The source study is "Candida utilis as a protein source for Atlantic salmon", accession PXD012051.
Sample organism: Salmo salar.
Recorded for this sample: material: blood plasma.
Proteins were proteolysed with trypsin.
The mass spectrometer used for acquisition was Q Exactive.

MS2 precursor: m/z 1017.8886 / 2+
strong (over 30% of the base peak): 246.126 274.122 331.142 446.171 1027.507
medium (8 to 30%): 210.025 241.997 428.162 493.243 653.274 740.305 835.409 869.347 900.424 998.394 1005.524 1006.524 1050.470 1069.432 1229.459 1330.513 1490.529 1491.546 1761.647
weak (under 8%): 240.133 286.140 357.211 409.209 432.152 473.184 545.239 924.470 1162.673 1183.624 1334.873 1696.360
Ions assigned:
ion	m/z
y4	493.243
y5	653.274
y6	740.305
y7	869.347
y8	998.394
y9	1069.432
y10	1229.459
y11	1330.513
y12	1490.529
y15	1761.647
b2	274.122
b3	331.142
b4	446.171
b5	545.239
b4-H2O	428.162
a2	246.126
internal LGD	286.140
internal GDVC[Carbamidomethyl]	432.152
Sequence: C[Carbamidomethyl]LGDVC[Carbamidomethyl]TC[Carbamidomethyl]AEESC[Carbamidomethyl]SMQK
Certainty: 0.99
Elemental formula: C76H127N23O32S5
Monoisotopic mass: 2033.7621 Da
Precursor mass error: +0.3 ppm
Bonds covered: 12 of 16
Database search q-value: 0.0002
Peptide ends: one end was not made by the enzyme
Stretches of unproven order: C1-L2, S14-K17